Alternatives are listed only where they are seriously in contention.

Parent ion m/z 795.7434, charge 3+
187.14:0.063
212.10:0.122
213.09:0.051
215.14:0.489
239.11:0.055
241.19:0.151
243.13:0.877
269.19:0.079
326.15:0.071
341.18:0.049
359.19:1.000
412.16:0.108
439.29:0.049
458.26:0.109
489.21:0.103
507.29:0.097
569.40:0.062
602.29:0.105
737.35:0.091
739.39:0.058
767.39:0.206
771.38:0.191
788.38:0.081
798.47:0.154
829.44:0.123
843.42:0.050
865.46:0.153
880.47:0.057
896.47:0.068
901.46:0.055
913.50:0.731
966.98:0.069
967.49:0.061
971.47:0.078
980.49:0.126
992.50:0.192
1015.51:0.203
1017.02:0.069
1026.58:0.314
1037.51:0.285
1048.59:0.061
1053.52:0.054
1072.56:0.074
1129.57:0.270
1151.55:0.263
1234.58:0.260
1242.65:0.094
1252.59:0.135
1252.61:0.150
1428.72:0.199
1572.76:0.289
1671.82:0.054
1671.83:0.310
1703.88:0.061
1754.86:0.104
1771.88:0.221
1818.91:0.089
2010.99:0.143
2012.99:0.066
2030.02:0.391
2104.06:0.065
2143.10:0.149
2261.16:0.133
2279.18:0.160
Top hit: LELPNNYIWLHYTGNVVPDK
Conf.: high, 99%
Alternatives: none in contention
Mods: none; Matched intensity: 46%; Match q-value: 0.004; Neutral mass: 2384.208 Da; Order taken from the database: L1-E2, N6-I8, T13-V16, P18-K20
Fragment assignments: y3 at 359.19, b2 at 243.13, a2 at 215.14, y17 at 2030.02, y10 at 1129.57, y17++ at 1015.51, y12 at 1428.72, y9 at 992.50, y18 at 2143.10, y8 at 829.44, PN internal at 212.10, y4 at 458.26, PNNYI internal at 602.29, PNNY internal at 489.21, y11 at 1242.65, y15 at 1818.91, PNNYIW internal at 788.38, PNN internal at 326.15, y16++ at 966.98, y17-NH3 at 2012.99, y15-NH3++ at 901.46, PD internal at 213.09, y3-H2O at 341.18

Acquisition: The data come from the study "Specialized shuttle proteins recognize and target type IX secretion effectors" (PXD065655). The sample derives from Flavobacterium johnsoniae. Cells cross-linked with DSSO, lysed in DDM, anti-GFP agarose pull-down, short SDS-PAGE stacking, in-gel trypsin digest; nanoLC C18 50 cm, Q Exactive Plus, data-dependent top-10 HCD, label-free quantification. Recorded for this sample: strain: CJ1827 (streptomycin-resistant derivative of ATCC 17061); material: cell lysate; medium: Casitone Yeast Extract (CYE); extract: anti-GFP co-immunoprecipitation after DSSO cross-linking. The proteins were cleaved with trypsin. The instrument in this experiment was Q Exactive Plus. The software merged each recognised isotope cluster into one peak at charge 1.